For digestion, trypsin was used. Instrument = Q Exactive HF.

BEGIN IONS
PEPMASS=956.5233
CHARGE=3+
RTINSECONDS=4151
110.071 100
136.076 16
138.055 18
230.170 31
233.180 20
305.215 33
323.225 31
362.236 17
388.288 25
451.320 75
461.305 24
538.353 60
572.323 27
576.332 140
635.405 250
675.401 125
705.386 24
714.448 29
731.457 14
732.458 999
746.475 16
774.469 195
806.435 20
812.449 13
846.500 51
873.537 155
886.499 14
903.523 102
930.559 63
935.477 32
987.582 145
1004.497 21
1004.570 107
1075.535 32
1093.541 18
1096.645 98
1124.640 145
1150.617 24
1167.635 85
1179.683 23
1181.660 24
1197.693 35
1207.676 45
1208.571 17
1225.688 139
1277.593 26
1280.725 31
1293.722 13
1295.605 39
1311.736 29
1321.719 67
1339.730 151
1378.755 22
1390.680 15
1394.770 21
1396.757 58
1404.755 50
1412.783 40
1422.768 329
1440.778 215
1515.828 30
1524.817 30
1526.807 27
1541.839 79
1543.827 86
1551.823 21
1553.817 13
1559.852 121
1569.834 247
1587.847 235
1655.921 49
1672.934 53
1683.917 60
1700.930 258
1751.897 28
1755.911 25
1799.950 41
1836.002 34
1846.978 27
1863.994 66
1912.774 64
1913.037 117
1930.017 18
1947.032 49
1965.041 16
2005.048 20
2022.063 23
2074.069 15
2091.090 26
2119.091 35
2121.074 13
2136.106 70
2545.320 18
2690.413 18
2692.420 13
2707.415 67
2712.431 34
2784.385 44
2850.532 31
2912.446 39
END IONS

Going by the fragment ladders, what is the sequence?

The neutral mass of the precursor (m/z 956.5233, 3+) is 2866.548 Da.

For the y series, read from the C-terminus and start from water plus a proton (19.018):
y1 451.320: +432.302 = K(+304.21)
y2 538.353: +87.033 = S
y3 635.405: +97.052 = P
y4 732.458: +97.053 = P
y5 846.500: +114.042 = N
y6 903.523: +57.023 = G
y7 1004.570: +101.047 = T
y8 1167.635: +163.065 = Y
y9 1280.725: +113.090 = L/I
Step from the last y ion to MH+: 1586.83 = a stretch of undetermined residues

From the N-terminus, the b series, with one proton (1.007) as its origin:
b1 362.236: +361.229 = G with the terminal +304.21
b2 461.305: +99.069 = V
b3 576.332: +115.027 = D
b4 675.401: +99.069 = V
b5 774.469: +99.068 = V
b6 873.537: +99.068 = V
b7 930.559: +57.022 = G
b8 987.582: +57.023 = G
b9 1124.640: +137.058 = H
b10 1225.688: +101.048 = T
b11 1339.730: +114.042 = N
b12 1440.778: +101.048 = T
b13 1587.847: +147.069 = F
b14 1700.930: +113.083 = L/I
b15 1863.994: +163.064 = Y
b16 1965.041: +101.047 = T
b17 2022.063: +57.022 = G
b18 2136.106: +114.043 = N

(tmtpro)-GVDVVVGGHTNTFLYTGNPPSK(tmtpro) matches; calculated mass 2866.547 Da. The steps do not tell L from I, so the letters chosen there are not shown by the ladders.

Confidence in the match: secure
Labelled peaks: 451.320 (y1); 538.353 (y2); 635.405 (y3); 732.458 (y4); 846.500 (y5); 903.523 (y6); 1004.570 (y7); 1167.635 (y8); 1280.725 (y9); 362.236 (b1); 461.305 (b2); 576.332 (b3); 675.401 (b4); 774.469 (b5); 873.537 (b6); 930.559 (b7); 987.582 (b8); 1124.640 (b9); 1225.688 (b10); 1339.730 (b11); 1440.778 (b12); 1587.847 (b13); 1700.930 (b14); 1863.994 (b15); 1965.041 (b16); 2022.063 (b17); 2136.106 (b18); 714.448 (y4-H2O); 886.499 (y6-NH3); 1150.617 (y8-NH3); 705.386 (y10-H2O^2); 1207.676 (b10-H2O); 1321.719 (b11-H2O); 1422.768 (b12-H2O); 1569.834 (b13-H2O); 1683.917 (b14-NH3); 1846.978 (b15-NH3); 1947.032 (b16-H2O); 2005.048 (b17-NH3); 2119.091 (b18-NH3); 746.475 (a5); 1096.645 (a9); 1197.693 (a10); 1311.736 (a11); 1412.783 (a12); 1559.852 (a13); 1672.934 (a14); 1836.002 (a15); 110.071 (imm H); 136.076 (imm Y); 305.215 (intact tag)